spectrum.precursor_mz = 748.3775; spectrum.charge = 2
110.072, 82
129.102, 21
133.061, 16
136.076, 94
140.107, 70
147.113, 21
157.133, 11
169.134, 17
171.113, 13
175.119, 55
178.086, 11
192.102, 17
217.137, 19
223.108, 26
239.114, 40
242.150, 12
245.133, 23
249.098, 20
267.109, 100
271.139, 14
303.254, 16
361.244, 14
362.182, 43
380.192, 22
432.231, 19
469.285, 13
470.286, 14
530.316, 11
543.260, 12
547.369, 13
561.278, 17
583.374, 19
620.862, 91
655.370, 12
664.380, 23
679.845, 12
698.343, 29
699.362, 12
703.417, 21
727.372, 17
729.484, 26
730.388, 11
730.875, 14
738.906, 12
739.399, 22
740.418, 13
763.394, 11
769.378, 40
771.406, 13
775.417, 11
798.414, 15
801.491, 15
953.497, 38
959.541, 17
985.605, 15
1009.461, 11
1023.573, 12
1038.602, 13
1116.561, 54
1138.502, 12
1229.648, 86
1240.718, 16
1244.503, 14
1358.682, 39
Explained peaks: 175.119 is y1 +R, 432.231 is y3 +WA, 561.278 is y4 +E, 698.343 is y5 +H, 769.378 is y6 +A, 953.497 is y7 +K(+56.03), 1116.561 is y8 +Y, 1229.648 is y9 +L, 1358.682 is y10 +E, 679.845 is y10^2, 267.109 is b2 +HE, 380.192 is b3 +L, 543.260 is b4 +Y, 727.372 is b5 +K(+56.03), 798.414 is b6 +A, 249.098 is b2-H2O, 362.182 is b3-H2O, 239.114 is a2, 110.072 is immonium H, 136.076 is immonium Y
Top hit: HELYK(+56.03)AHEWAR (90%)
Formula: C69H98N20O18; Bonds covered: 9 of 10; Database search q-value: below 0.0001; Observed mass: 1494.740 Da; Order not fixed by the main ion series: W9-A10

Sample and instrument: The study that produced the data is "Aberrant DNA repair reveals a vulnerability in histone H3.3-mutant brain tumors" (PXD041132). The sample analysed here came from Homo sapiens. Recorded for this sample: strain: U2OS; material: cells (histone gel bands from total extract). Protease for the digest: trypsin. The peptide ions were fragmented by HCD; the mass spectrometer was Q Exactive HF.